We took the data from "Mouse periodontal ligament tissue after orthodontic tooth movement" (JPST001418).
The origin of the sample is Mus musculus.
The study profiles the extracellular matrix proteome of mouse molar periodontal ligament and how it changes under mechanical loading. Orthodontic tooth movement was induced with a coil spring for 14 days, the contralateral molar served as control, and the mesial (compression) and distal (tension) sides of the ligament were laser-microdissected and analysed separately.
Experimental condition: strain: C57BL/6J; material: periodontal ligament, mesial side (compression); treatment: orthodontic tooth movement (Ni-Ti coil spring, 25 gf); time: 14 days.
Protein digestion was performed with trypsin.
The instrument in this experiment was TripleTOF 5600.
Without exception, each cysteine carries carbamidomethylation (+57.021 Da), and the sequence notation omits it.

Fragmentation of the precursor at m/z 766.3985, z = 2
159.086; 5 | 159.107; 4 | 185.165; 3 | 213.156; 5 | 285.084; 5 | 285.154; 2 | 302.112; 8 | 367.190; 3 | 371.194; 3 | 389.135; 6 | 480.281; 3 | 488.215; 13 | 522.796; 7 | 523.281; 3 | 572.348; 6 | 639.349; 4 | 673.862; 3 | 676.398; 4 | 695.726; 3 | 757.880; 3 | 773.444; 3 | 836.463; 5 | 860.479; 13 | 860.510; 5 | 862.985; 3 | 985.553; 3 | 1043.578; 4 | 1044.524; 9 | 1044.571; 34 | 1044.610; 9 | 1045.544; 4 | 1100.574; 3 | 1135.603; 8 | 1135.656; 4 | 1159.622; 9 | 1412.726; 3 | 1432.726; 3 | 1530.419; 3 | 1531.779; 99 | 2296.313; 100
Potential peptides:
  VSWDPSPSPVLGYK (0.90)
Modifications: none
Cleavages seen: 6 of 13
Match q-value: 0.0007
Measured neutral mass: 1530.782 Da
Labelled peaks:
- precursor, 1531.779
- y_10, 1044.571
- b_4, 488.215
- y_8, 860.479
- y_11, 1159.622
- y_10++, 522.796
- y_6, 676.398
- y_4, 480.281
- precursor-NH3++, 757.880
- y_13, 1432.726